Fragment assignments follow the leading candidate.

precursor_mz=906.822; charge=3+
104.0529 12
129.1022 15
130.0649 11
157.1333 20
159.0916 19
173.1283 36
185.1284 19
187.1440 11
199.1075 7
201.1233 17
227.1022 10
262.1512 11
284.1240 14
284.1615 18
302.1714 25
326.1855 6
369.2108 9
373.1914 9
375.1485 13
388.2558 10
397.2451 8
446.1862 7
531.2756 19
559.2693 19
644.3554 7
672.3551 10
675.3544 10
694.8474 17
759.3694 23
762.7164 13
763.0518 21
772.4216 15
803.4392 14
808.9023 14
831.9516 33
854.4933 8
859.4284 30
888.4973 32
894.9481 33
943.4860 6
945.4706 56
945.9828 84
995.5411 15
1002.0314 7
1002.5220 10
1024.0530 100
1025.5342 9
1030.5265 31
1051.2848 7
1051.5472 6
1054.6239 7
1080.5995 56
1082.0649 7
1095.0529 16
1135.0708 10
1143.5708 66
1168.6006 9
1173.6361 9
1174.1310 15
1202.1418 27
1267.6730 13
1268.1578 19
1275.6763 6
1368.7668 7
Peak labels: 388.26: y3; 772.42: y7; 1168.60: y11; 803.44: y15++; 831.95: y16++; 995.54: y19++; 1024.05: y20++; 1080.60: y21++; 1173.64: y22++; 1202.14: y23++; 1267.67: y24++; 185.13: b2; 373.19: b4; 559.27: b5; 672.36: b6; 888.50: b17++; 129.10: y1-H2O; 157.13: a2; 531.28: a5; 375.15: internal MGW; 104.05: imm. M; 159.09: imm. W; 1174.13: y22++ 13C
Plausible peptides:
1. ALMGWLGVDLGPARLPQGNPTADQLK, near certain
Modifications: none
Molecular formula: C121H196N34O35S
Calculated monoisotopic mass: 2717.4323 Da
Intensity explained: 41%
Protein: Dihydrodipicolinate synthetase (Amuc_1946, B2UNP3)
Position in protein: 263-288
Neutral mass: 2717.444 Da

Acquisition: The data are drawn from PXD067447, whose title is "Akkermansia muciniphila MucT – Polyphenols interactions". Taxon: Akkermansia muciniphila ATCC BAA-835. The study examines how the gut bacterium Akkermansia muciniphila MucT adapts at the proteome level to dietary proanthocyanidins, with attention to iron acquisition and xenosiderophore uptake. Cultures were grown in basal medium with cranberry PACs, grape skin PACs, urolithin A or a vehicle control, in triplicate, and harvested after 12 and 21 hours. Proteolytic enzyme: trypsin. Which instrument and fragmentation? Orbitrap Exploris 480 and HCD.